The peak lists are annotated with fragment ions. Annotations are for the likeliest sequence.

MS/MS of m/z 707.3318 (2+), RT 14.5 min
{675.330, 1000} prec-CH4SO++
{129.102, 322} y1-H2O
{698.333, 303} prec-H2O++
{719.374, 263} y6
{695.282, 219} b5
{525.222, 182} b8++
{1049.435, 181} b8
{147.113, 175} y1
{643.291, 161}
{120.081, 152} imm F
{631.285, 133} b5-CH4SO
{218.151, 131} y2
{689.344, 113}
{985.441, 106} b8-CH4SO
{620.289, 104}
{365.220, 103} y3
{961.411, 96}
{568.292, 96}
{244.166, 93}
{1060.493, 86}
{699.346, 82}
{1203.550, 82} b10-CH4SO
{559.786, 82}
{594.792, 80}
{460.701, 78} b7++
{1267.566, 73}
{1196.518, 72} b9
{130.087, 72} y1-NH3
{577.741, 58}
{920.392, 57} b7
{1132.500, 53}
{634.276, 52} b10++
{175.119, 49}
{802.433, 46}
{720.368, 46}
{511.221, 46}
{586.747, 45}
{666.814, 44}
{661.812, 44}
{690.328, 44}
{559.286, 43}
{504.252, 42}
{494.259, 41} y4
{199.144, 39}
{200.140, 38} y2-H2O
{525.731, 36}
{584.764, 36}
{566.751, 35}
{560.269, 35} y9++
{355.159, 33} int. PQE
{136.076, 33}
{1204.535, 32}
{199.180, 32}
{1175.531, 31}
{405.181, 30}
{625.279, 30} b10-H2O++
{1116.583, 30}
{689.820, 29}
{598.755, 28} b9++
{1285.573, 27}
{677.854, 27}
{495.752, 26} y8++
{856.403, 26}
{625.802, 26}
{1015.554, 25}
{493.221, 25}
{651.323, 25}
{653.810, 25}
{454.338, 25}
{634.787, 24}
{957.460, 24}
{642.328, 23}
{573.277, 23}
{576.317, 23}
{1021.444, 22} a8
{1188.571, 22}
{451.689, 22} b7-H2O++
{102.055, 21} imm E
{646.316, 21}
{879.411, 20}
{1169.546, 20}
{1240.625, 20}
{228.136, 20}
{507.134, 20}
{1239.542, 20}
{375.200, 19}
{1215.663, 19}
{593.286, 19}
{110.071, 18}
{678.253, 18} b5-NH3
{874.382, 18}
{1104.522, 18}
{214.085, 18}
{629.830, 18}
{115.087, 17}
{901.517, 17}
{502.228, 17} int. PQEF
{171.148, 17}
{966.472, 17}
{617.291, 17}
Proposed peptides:
1) FM[Oxidation]ERDPQEFAK	99%
Formula: C62H92N16O20S; Mass error: +6.8 ppm; Intensity explained: 60%; Backbone bonds with an ion: 7 of 10; Organism: Methanococcus maripaludis; Observed mass: 1412.649 Da; Residues the ladder does not order: F1-M2, R4-D5, P6-Q7

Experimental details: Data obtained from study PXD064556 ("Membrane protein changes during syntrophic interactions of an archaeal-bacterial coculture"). The study covers Nitratidesulfovibrio vulgaris str. Hildenborough and Methanococcus maripaludis S2. Protease: trypsin. MS2 spectra: HCD, acquired on Orbitrap Exploris 480.